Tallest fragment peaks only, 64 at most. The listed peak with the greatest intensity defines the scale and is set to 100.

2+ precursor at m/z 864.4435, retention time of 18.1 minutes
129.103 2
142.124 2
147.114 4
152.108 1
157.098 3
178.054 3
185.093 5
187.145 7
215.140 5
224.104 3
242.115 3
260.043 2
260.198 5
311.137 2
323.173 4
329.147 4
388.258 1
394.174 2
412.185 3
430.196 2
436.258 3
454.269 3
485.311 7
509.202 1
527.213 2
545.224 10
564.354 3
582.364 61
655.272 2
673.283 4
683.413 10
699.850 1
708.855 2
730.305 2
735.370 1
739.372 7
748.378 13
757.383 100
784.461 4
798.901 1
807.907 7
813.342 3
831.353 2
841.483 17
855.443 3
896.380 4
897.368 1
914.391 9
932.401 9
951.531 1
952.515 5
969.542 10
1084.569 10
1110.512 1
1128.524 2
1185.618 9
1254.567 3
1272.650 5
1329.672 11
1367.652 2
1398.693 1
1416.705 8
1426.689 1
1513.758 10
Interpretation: LTPSGSTDQGTTPPQLK
ID confidence: 99%
Lower-ranked matches: none close
Modifications: none; Chemical formula: C73H122N20O28; Mass error: -0.7 ppm; Intensity explained: 83%; Backbone bonds with an ion: 16 of 16; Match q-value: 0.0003; Protein: S-layer protein (KsCSTR_09970, A0A6G7GLF5); Position in protein: 975-991; Measured neutral mass: 1726.872 Da; Cleavage: one end was not made by the enzyme; Order not fixed by the main ion series: none
Peak annotations:
129.103 → y1-H2O
147.114 → y1
157.098 → internal PS-CO
185.093 → internal PS
187.145 → a2
215.140 → b2
224.104 → internal PSG-H2O
242.115 → internal PSG
260.198 → y2
323.173 → internal PPQ
329.147 → internal PSGS
388.258 → y3
430.196 → internal PSGST
436.258 → internal PPQL
485.311 → y4
545.224 → internal PSGSTD
582.364 → y5
683.413 → y6
699.850 → y14-H2O^2+
708.855 → y14^2+
748.378 → y15-H2O^2+
757.383 → y15^2+
784.461 → y7
798.901 → y16-H2O^2+
807.907 → y16^2+
841.483 → y8
855.443 → p-H2O^2+
951.531 → y9-H2O
952.515 → y9-NH3
969.542 → y9
1084.569 → y10
1128.524 → b12-H2O
1185.618 → y11
1272.650 → y12
1329.672 → y13
1398.693 → y14-H2O
1416.705 → y14
1513.758 → y15

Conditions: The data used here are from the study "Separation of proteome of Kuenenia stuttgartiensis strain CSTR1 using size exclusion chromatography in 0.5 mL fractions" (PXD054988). organism=Candidatus Kuenenia stuttgartensis. Sample conditions: run type: fraction series; strain: CSTR1; material: cell extract; extract: size exclusion fraction F3 (0.5 mL); fraction: F3. Digestion protease: trypsin. Instrument used: Orbitrap Fusion. Fragmentation used: HCD.